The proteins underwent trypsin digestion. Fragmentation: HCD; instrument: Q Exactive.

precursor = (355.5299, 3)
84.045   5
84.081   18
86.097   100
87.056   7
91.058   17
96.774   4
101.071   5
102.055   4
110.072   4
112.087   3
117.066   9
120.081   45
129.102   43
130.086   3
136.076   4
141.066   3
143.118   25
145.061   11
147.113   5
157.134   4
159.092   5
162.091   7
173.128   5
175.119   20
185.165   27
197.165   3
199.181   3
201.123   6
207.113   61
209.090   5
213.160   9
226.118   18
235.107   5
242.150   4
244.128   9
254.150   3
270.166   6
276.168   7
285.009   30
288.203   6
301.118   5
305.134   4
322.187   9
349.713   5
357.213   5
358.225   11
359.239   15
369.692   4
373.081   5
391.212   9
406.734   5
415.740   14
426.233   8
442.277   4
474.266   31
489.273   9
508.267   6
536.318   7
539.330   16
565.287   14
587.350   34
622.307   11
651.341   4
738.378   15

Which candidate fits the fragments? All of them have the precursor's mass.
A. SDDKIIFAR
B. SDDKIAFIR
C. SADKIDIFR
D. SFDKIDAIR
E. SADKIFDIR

SFDKIDAIR, choice D. Number of matched b and y ions: 2 for A, 3 for B, 3 for C, 9 for D and 3 for E.

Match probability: 99%
Matched peaks: 84.081 = Imm-K-NH3 | 86.097 = Imm-L/I | 112.087 = Imm-R-NH3 | 120.081 = Imm-F | 175.119 = y1 | 207.113 = a2 | 235.107 = b2 | 244.128 = int DK | 288.203 = y2 | 349.713 = y6-NH3 2+ | 357.213 = int DKI | 358.225 = y6 2+ | 359.239 = y3 | 406.734 = y7-H2O 2+ | 415.740 = y7 2+ | 474.266 = y4 | 489.273 = y8 2+ | 587.350 = y5